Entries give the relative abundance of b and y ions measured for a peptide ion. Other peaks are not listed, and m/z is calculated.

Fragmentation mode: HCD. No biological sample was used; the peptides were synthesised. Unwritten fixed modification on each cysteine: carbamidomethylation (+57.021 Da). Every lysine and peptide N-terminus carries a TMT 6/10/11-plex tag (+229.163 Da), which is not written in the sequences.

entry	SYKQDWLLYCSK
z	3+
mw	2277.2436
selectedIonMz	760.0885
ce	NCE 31
M/Z	norm. int. (%)	assignment
312.173	3	y3^2
317.202	3	b1
376.276	16	y1
419.265	2	b3^2
463.308	14	y2
480.266	2	b2
483.295	3	b4^2
540.808	100	b5^2
623.338	27	y3
633.848	29	b6^2
690.390	57	b7^2
746.932	47	b8^2
786.402	41	y4
828.464	17	b9^2
899.486	27	y5
908.479	5	b10^2
981.532	4	y11^2
1012.570	10	y6
1080.609	4	b5
1198.649	26	y7
1266.688	3	b6
1379.772	3	b7
1492.856	2	b8
END

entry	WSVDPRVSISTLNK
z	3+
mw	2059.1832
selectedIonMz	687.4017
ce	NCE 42
M/Z	norm. int. (%)	assignment
376.276	41	y1
416.250	32	b1
490.319	19	y2
503.282	35	b2
602.350	16	b3
623.888	2	y9^2
635.361	1	b9^2
672.414	68	y10^2
704.450	7	y4
717.377	100	b4
791.482	14	y5
904.567	3	y6
991.599	6	y7
1090.667	3	y8
END

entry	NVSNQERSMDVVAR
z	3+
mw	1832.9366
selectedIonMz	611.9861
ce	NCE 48
M/Z	norm. int. (%)	assignment
175.119	100	y1
246.156	18	y2
344.213	70	b1
345.224	18	y3
443.282	44	b2
444.293	66	y4
467.250	4	y8^2
529.283	5	b7^2
530.314	24	b3
559.320	15	y5
572.799	3	b8^2
638.319	5	b9^2
644.357	16	b4
652.822	1	y11^2
690.360	8	y6
695.833	58	b10^2
696.338	32	y12^2
745.873	2	y13^2
772.415	6	b5
777.392	15	y7
794.901	1	b12^2
901.458	5	b6
END

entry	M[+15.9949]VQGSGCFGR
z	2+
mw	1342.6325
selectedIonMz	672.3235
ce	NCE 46
M/Z	norm. int. (%)	assignment
175.119	100	y1
232.140	20	y2
377.206	20	b1
379.209	26	y3
476.274	5	b2
539.240	7	y4
596.261	27	y5
604.333	5	b3
661.354	4	b4
683.293	12	y6
740.314	35	y7
805.408	5	b6
868.373	21	y8
965.438	10	b7
967.441	34	y9
END

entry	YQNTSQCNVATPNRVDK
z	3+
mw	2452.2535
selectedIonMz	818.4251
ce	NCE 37
M/Z	norm. int. (%)	assignment
373.740	2	y4^2
376.276	100	y1
393.234	73	b1
479.288	9	y6^2
491.303	33	y2
521.292	60	b2
529.811	2	y7^2
590.371	24	y3
614.864	3	y9^2
635.335	51	b3
671.886	3	y10^2
736.383	42	b4
746.472	3	y4
751.901	3	y11^2
823.415	37	b5
859.446	4	y13^2
909.970	3	y14^2
932.452	3	b14^2
951.473	33	b6
957.568	21	y6
966.992	2	y15^2
1031.021	3	y16^2
1039.500	5	b16^2
1058.616	7	y7
1111.504	10	b7
1129.653	14	y8
1225.547	19	b8
1228.721	4	y9
1324.615	6	b9
1395.652	6	b10
1496.700	2	b11
1502.795	7	y11
1630.853	2	y12
1717.885	3	y13
END

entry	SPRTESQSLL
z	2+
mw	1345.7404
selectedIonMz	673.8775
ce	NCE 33
M/Z	norm. int. (%)	assignment
132.102	3	y1
245.186	10	y2
317.202	16	b1
332.218	2	y3
400.727	18	b5^2
444.243	7	b6^2
508.272	15	b7^2
551.788	63	b8^2
570.356	2	b3
608.330	100	b9^2
800.446	2	b5
887.478	1	b6
1015.537	4	b7
1030.553	11	y9
1102.569	6	b8
1215.653	1	b9
END

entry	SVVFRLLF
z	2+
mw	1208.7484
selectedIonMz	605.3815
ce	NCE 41
M/Z	norm. int. (%)	assignment
166.086	13	y1
279.170	8	y2
317.202	20	b1
409.758	47	b5^2
416.271	52	b2
466.300	9	b6^2
515.339	100	b3
548.355	9	y4
662.407	33	b4
695.424	7	y5
794.492	17	y6
893.561	11	y7
END

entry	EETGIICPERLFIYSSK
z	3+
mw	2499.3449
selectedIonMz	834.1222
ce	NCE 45
M/Z	norm. int. (%)	assignment
359.213	46	b1
376.276	33	y1
463.308	23	y2
488.255	36	b2
550.340	32	y3
589.303	21	b3
621.874	2	y8^2
646.325	100	b4
707.864	6	b10^2
713.403	40	y4
734.922	2	y10^2
759.409	88	b5
764.406	3	b11^2
814.937	1	y11^2
826.487	14	y5
837.940	3	b12^2
871.479	5	y12^2
872.493	45	b6
894.482	2	b13^2
973.556	12	y6
1007.056	2	y15^2
1032.523	23	b7
1071.577	3	y16^2
1086.640	9	y7
1258.619	4	b9
1468.836	3	y10
END

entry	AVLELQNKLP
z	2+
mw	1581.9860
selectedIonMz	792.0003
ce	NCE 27
M/Z	norm. int. (%)	assignment
301.207	53	b1
400.276	83	b2
513.360	63	b3
586.413	48	y3
642.402	100	b4
700.456	55	y4
755.486	80	b5
828.514	46	y5
883.545	49	b6
941.598	57	y6
997.588	63	b7
1070.641	37	y7
1183.725	41	y8
END

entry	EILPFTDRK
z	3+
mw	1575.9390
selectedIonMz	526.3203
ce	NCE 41
M/Z	norm. int. (%)	assignment
266.692	39	y2^2
359.213	45	b1
374.729	2	y4^2
376.276	24	y1
472.297	70	b2
496.790	28	y6^2
532.377	8	y2
553.332	14	y7^2
585.381	100	b3
601.343	8	b8^2
609.874	16	y8^2
682.434	2	b4
829.502	8	b5
895.520	4	y5
930.550	1	b6
992.573	32	y6
1045.577	6	b7
1105.657	5	y7
1201.678	1	b8
END

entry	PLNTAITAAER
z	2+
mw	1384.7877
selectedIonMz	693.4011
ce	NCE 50
M/Z	norm. int. (%)	assignment
175.119	100	y1
304.162	9	y2
327.223	9	b1
375.199	8	y3
440.307	27	b2
446.236	11	y4
547.283	8	y5
554.350	42	b3
655.398	38	b4
660.367	4	y6
726.435	34	b5
731.405	5	y7
832.452	2	y8
839.519	6	b6
940.567	2	b7
946.495	3	y9
1211.683	2	b10
END

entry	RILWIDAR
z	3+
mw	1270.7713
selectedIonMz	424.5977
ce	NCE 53
M/Z	norm. int. (%)	assignment
175.119	59	y1
193.639	28	b1^2
246.156	100	y2
306.723	4	b3^2
361.183	8	y3
386.271	20	b1
399.763	1	b4^2
474.267	3	y4
499.355	2	b2
612.439	3	b3
660.346	1	y5
END

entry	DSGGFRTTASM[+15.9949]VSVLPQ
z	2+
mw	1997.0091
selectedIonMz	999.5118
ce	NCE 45
M/Z	norm. int. (%)	assignment
147.076	56	y1
244.129	100	y2
345.197	27	b1
357.213	3	y3
432.229	7	b2
489.251	6	b3
526.272	3	b8^2
546.272	16	b4
561.791	4	b9^2
605.307	19	b10^2
678.824	5	b11^2
693.341	12	b5
728.359	1	b12^2
771.875	2	b13^2
789.417	3	y7
849.442	3	b6
1209.606	2	b10
END